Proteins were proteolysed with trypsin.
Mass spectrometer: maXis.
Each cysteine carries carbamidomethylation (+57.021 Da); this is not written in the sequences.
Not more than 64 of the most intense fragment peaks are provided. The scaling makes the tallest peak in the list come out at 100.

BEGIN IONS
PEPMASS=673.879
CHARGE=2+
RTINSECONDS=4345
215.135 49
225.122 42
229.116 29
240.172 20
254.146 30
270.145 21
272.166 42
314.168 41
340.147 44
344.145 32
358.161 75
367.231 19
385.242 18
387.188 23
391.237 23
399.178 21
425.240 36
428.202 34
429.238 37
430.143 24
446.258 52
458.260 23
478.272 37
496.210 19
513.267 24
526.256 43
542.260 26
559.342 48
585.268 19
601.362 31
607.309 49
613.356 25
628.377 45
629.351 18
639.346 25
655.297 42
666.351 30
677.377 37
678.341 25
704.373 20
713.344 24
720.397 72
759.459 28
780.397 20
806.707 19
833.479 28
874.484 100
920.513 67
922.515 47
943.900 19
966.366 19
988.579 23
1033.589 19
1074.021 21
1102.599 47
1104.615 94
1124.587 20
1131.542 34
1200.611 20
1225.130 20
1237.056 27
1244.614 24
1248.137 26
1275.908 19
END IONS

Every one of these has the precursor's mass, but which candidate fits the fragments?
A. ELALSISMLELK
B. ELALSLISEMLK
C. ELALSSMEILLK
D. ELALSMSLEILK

Answer: B

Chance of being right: 0.99
Peak identities:
- 225.122: b2-H2O
- 314.168: b3
- 385.242: int(LALS)
- 391.237: y3
- 607.309: y5
- 720.397: y6
- 833.479: y7
- 920.513: y8
- 1033.589: y9
- 1104.615: y10